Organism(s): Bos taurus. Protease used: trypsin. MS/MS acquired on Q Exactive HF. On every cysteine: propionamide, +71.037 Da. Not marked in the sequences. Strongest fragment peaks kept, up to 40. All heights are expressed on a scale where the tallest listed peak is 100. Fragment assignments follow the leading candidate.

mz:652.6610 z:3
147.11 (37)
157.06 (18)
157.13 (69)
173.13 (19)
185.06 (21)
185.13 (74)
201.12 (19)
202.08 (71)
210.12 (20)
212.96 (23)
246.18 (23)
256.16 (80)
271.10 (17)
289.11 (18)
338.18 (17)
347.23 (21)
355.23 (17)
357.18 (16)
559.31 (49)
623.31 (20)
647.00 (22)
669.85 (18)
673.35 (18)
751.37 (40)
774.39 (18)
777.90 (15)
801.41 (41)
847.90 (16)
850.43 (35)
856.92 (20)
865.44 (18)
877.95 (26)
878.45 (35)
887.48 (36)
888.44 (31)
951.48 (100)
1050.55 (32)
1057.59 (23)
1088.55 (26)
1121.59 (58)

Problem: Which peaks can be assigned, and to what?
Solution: 147.11 (y1), 246.18 (y2), 347.23 (y3), 559.31 (y5), 673.35 (y6), 774.39 (y7), 888.44 (y8), 1088.55 (y10), 669.85 (y12^2+), 777.90 (y14^2+), 877.95 (y16^2+), 202.08 (b2), 289.11 (b3), 185.06 (b2-NH3), 271.10 (b3-H2O), 878.45 (y16^2+ isotope)

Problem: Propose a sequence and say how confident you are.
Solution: SNSLSEHLTVNTNPDTVK (99%)
Probably co-isolated: AIAVTVQEM(+15.99)VTK/2 at m/z 653.36, with 185.13 (b2), 256.16 (b3), 355.23 (b4), 623.31 (y5), 850.43 (y7), 951.48 (y8), 1050.55 (y9), 1121.59 (y10)